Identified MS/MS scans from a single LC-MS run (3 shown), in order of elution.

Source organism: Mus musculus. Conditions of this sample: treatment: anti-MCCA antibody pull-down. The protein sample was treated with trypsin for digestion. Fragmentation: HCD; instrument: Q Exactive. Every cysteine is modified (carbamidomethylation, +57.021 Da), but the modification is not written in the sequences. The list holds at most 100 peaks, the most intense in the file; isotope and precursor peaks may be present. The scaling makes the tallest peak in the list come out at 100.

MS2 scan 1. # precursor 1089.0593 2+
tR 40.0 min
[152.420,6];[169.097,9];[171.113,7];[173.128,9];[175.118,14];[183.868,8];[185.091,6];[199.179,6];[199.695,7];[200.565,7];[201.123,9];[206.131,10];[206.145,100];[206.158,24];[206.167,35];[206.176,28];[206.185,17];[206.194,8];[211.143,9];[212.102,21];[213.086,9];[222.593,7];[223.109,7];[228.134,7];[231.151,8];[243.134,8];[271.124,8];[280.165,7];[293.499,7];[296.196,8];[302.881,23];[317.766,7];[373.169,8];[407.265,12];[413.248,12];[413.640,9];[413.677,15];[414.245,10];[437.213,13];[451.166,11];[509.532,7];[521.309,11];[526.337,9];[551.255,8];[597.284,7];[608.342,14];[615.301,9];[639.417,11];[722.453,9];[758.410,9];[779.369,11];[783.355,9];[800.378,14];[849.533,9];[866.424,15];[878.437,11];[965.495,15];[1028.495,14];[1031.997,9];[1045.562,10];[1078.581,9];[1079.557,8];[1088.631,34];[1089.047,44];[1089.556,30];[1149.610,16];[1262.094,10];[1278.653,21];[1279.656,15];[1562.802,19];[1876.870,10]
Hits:
- [Acetyl]-KSDLEANVEALVEESNFLK	85%
Peaks accounted for:
b1: 171.113
b3: 373.169
y3: 407.265
y4: 521.309
b5-H2O: 597.284
y5: 608.342
b5: 615.301
b7-NH3: 783.355
b7: 800.378
y7: 866.424
y8: 965.495
b9: 1028.495
y9: 1078.581
p(2+): 1089.047
p(2+) 13C: 1089.556
y10: 1149.610
y11: 1278.653
y11 13C: 1279.656
y14: 1562.802

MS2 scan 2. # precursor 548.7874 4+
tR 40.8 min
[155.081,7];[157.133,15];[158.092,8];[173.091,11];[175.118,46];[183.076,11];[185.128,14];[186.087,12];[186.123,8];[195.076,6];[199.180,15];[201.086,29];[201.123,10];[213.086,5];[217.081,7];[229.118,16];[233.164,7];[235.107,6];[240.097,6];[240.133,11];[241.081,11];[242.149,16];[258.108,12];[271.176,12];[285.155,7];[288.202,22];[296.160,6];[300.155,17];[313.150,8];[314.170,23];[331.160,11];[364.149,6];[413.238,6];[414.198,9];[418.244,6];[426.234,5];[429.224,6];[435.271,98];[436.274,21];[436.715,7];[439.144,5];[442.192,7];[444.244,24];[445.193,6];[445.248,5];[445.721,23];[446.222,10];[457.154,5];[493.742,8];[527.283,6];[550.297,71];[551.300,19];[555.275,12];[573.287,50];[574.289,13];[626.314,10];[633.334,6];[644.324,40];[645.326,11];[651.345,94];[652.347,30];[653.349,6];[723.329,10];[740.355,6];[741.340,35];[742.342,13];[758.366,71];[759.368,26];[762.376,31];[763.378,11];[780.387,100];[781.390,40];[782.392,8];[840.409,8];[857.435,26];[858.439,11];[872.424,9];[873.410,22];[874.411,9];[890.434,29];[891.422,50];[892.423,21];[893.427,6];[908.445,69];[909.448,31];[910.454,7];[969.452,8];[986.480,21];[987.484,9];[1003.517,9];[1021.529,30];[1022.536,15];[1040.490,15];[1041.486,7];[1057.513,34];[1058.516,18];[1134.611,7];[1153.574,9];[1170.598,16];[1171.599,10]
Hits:
- KSDLEANVEALIQETDFLR with an M+1 precursor	99%
Peaks accounted for:
int(AL-CO): 157.133
y1-NH3: 158.092
int(EA-CO): 173.091
y1: 175.118
int(EA-H2O): 183.076
int(AL): 185.128
int(AN): 186.087
int(EA): 201.086
int(DL-CO): 201.123
int(TD): 217.081
int(DL): 229.118
int(QE-H2O): 240.097
int(IQ): 242.149
int(QE): 258.108
y2-NH3: 271.176
int(ANV): 285.155
y2: 288.202
int(LEA-H2O): 296.160
int(VEA): 300.155
b3-H2O: 313.150
int(LEA): 314.170
b3: 331.160
int(TDF): 364.149
int(VEAL): 413.238
int(EANV): 414.198
y3-NH3: 418.244
b4-H2O: 426.234
b8(2+): 429.224
y3: 435.271
y3 13C: 436.274
b4: 444.244
int(SDLE): 445.193
b4 13C: 445.248
y7-H2O(2+): 445.721
y7-H2O(2+) 13C: 446.222
b9(2+): 493.742
b5-H2O: 555.275
b5: 573.287
b5 13C: 574.289
b6-H2O: 626.314
y5-H2O: 633.334
b6: 644.324
b6 13C: 645.326
y5: 651.345
y5 13C: 652.347
y5 13C2: 653.349
b7-H2O: 740.355
b7-NH3: 741.340
b7-NH3 13C: 742.342
b7: 758.366
b7 13C: 759.368
y6-H2O: 762.376
y6-H2O 13C: 763.378
y6: 780.387
y6 13C: 781.390
y6 13C2: 782.392
b8-NH3: 840.409
b8: 857.435
b8 13C: 858.439
y7-H2O: 890.434
y7-NH3: 891.422
y7-NH3 13C: 892.423
y7-NH3 13C2: 893.427
y7: 908.445
y7 13C: 909.448
y7 13C2: 910.454
b9-NH3: 969.452
b9: 986.480
b9 13C: 987.484
y8-H2O: 1003.517
y8: 1021.529
y8 13C: 1022.536
b10-NH3: 1040.490
b10-NH3 13C: 1041.486
b10: 1057.513
b10 13C: 1058.516
y9: 1134.611
b11-NH3: 1153.574
b11: 1170.598
b11 13C: 1171.599

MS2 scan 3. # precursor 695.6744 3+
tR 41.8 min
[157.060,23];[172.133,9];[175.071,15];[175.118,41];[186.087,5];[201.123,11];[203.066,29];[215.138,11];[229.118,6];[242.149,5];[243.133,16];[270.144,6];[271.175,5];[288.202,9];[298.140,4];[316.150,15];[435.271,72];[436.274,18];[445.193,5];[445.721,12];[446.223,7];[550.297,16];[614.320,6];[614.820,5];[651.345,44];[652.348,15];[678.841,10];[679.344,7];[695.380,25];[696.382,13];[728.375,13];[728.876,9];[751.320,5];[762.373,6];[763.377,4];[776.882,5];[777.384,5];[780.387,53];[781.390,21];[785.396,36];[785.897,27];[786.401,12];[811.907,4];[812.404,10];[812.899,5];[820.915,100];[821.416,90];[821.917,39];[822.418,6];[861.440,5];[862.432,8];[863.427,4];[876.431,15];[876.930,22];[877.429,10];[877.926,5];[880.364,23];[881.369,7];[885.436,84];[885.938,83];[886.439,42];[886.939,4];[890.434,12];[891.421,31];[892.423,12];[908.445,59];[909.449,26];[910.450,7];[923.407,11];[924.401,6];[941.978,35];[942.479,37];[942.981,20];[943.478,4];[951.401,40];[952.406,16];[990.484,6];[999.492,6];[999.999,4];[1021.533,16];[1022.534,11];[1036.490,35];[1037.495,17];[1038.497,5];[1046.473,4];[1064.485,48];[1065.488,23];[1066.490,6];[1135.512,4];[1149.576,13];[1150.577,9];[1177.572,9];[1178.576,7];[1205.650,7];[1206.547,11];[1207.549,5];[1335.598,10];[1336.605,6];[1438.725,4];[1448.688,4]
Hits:
- SDLEANVEALIQETDFLR, carrying a sodium ion in place of a proton (+21.982 Da) at an undetermined site	90%
Peaks accounted for:
a2: 175.071
y1: 175.118
int(AN): 186.087
int(DL-CO): 201.123
b2: 203.066
int(LE-CO): 215.138
int(DL): 229.118
int(IQ): 242.149
int(LE): 243.133
y2-NH3: 271.175
y2: 288.202
b3-H2O: 298.140
b3: 316.150
y3: 435.271
y3 13C: 436.274
b4: 445.193
y7-H2O(2+): 445.721
y7-H2O(2+) 13C: 446.223
y4: 550.297
y5: 651.345
y5 13C: 652.348
y11(2+): 678.841
y11(2+) 13C: 679.344
y12(2+): 728.375
y12(2+) 13C: 728.876
y6-H2O: 762.373
y6-H2O 13C: 763.377
y13-NH3(2+): 776.882
y13-NH3(2+) 13C: 777.384
y6: 780.387
y6 13C: 781.390
y13(2+): 785.396
y13(2+) 13C: 785.897
y13(2+) 13C2: 786.401
y14-H2O(2+): 811.907
y14-NH3(2+): 812.404
y14-NH3(2+) 13C: 812.899
y14(2+): 820.915
y14(2+) 13C: 821.416
y14(2+) 13C2: 821.917
y14(2+) 13C3: 822.418
y15-H2O(2+): 876.431
y15-NH3(2+): 876.930
y15-NH3(2+) 13C: 877.429
y15-NH3(2+) 13C2: 877.926
b8: 880.364
b8 13C: 881.369
y15(2+): 885.436
y15(2+) 13C: 885.938
y15(2+) 13C2: 886.439
y15(2+) 13C3: 886.939
y7-H2O: 890.434
y7-NH3: 891.421
y7-NH3 13C: 892.423
y7: 908.445
y7 13C: 909.449
y7 13C2: 910.450
a9: 923.407
y16(2+): 941.978
y16(2+) 13C: 942.479
y16(2+) 13C2: 942.981
y16(2+) 13C3: 943.478
b9: 951.401
b9 13C: 952.406
y17-H2O(2+): 990.484
y17(2+): 999.492
y17(2+) 13C: 999.999
y8: 1021.533
y8 13C: 1022.534
a10: 1036.490
a10 13C: 1037.495
a10 13C2: 1038.497
b10-H2O: 1046.473
b10: 1064.485
b10 13C: 1065.488
b10 13C2: 1066.490
a11: 1149.576
a11 13C: 1150.577
b11: 1177.572
b11 13C: 1178.576
y10: 1205.650
y12-NH3: 1438.725